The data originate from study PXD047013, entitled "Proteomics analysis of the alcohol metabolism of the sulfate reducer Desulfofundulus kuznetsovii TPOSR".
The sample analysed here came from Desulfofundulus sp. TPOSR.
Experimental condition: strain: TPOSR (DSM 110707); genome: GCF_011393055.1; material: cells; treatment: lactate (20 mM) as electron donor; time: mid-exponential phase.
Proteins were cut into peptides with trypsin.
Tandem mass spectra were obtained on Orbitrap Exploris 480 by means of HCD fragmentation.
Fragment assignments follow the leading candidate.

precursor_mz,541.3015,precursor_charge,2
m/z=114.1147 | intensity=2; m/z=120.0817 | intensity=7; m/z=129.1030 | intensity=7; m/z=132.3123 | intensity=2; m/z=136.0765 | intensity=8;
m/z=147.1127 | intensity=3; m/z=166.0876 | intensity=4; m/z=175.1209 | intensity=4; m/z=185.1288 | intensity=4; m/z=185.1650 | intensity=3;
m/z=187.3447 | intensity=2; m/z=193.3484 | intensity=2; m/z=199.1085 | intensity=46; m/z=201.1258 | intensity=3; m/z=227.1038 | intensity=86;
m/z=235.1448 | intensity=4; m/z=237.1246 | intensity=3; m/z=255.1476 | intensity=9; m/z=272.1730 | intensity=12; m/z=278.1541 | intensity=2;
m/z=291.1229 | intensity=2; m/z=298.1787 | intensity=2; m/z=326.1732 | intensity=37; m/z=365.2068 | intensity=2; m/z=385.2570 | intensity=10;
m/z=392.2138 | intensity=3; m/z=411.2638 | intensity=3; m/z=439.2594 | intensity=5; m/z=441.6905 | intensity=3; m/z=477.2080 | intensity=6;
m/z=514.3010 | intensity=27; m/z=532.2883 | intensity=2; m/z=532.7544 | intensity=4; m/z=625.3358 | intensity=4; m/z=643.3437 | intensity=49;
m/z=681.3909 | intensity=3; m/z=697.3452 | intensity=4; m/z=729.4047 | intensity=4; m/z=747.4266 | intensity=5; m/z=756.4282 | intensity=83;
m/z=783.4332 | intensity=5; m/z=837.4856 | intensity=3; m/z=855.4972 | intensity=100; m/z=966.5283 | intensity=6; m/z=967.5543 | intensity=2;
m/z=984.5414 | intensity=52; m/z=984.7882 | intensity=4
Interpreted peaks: 175.1209 [y1] | 199.1085 [a2] | 227.1038 [b2] | 255.1476 [y2-NH3] | 272.1730 [y2] | 298.1787 [a3] | 326.1732 [b3] | 385.2570 [y3] | 411.2638 [a4] | 439.2594 [b4] | 514.3010 [y4] | 625.3358 [y5-H2O] | 643.3437 [y5] | 697.3452 [b6] | 756.4282 [y6] | 837.4856 [y7-H2O] | 855.4972 [y7] | 966.5283 [y8-H2O] | 984.5414 [y8]
Best hit: PEVLEELPR
P(correct): 0.99
PTMs: none
Theoretical neutral mass: 1080.5815 Da
Error: +6.4 ppm
Share of listed intensity explained: 84%
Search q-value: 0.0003
Stretches of unproven order: none